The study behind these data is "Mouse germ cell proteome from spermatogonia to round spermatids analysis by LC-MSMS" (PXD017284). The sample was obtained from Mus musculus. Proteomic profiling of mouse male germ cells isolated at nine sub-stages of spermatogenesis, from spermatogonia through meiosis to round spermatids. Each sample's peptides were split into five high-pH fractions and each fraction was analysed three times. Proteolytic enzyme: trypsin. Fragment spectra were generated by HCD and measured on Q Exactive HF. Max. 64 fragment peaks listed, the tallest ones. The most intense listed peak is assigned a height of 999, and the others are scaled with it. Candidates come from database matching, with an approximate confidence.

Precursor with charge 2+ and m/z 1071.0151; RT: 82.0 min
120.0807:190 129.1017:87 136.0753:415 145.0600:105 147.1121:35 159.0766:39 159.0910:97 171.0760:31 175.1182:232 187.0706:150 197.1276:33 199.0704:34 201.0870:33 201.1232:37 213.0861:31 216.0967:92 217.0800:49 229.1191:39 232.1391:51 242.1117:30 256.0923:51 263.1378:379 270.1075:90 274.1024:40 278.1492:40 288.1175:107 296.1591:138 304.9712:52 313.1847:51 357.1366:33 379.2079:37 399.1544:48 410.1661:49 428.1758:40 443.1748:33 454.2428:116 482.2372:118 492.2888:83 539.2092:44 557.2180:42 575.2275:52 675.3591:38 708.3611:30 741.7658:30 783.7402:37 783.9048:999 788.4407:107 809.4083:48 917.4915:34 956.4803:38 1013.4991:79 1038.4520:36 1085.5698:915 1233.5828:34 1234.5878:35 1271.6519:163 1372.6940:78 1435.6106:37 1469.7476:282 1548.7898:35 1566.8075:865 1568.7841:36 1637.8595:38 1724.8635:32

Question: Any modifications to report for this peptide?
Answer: No reportable modification.

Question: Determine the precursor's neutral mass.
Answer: 2140.016 Da; that is (m/z − 1.00728) times 2.

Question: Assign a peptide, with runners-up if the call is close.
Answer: ETGESAPPTWPAELMQGLAR [very high, 99%]

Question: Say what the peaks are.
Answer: int TG = 159.0766 | W immonium = 159.0910 | y(1) = 175.1182 | int GE = 187.0706 | int ES-H2O = 199.0704 | int AE = 201.0870 | b(2)-H2O = 213.0861 | int ES = 217.0800 | int GES-H2O = 256.0923 | b(3)-H2O = 270.1075 | int GES = 274.1024 | int PPT-H2O = 278.1492 | b(3) = 288.1175 | int PPT = 296.1591 | b(4)-H2O = 399.1544 | int PPTW = 482.2372 | b(6)-H2O = 557.2180 | b(6) = 575.2275 | y(6) = 675.3591 | y(14) 2+ = 783.9048 | y(7) = 788.4407 | y(8) = 917.4915 | b(10)-H2O = 1038.4520 | y(10) = 1085.5698 | y(11) = 1271.6519 | y(12) = 1372.6940 | y(13) = 1469.7476 | y(14)-H2O = 1548.7898 | y(14) = 1566.8075 | y(16) = 1724.8635

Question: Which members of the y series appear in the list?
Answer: y1, y6, y7, y8, y10, y11, y12, y13, y14 and y16.

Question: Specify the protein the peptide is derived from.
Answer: Suppressor of fused homolog (Sufu, Q9Z0P7), residues 127 to 146.

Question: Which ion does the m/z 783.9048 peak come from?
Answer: m/z 783.9048 is assigned as y(14) 2+, that is, the last 14 residues (PPTWPAELMQGLAR), charge 2+.